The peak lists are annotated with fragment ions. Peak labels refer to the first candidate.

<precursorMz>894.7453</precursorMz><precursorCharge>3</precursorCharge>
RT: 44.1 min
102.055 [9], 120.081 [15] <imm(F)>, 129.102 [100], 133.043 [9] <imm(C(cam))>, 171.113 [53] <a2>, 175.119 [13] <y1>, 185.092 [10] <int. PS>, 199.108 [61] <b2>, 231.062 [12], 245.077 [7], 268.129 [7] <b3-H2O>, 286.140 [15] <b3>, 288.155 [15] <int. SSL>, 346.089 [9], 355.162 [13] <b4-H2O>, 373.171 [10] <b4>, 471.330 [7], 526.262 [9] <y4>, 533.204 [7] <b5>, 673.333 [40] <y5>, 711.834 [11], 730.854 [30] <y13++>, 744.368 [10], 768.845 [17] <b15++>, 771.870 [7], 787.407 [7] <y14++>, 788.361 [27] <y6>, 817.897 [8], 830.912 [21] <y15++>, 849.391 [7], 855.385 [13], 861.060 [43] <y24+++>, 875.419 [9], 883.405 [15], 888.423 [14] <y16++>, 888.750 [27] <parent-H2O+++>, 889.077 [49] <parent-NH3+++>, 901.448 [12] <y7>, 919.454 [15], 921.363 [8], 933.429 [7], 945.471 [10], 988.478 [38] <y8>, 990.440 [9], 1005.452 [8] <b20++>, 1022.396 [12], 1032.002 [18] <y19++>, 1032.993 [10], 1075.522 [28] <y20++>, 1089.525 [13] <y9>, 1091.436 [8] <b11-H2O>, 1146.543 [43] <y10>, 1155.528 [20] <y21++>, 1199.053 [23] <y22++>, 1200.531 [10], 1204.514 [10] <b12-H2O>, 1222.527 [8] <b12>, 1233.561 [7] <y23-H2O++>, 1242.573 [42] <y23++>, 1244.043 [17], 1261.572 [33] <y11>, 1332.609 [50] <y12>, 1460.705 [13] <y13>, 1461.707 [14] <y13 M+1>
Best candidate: TPSSC(cam)SSSLDSIKADGTSLDFSTYR
Confidence in the match: almost certain, 99%
Modified residues: carbamidomethylation on C5 | Elemental formula: C111H176N30O45S | Calculated monoisotopic mass: 2681.2127 Da | Explained intensity: 74% | Protein: Outer kinetochore KNL1 complex subunit KNL1 (KNL1, Q8NG31) | Position in protein: 1843-1867 | Protein's organism: Homo sapiens | Neutral mass: 2681.214 Da | Order not shown by the fragments: S7-L9, S22-Y24

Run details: The sample material stems from Homo sapiens. The sample: strain: HEK293T; medium: DMEM with 10% fetal calf serum and 2 mM glutamine; method: Q Exactive, HCD, label-free. Digestion was done with trypsin. Tandem mass spectra were obtained by HCD.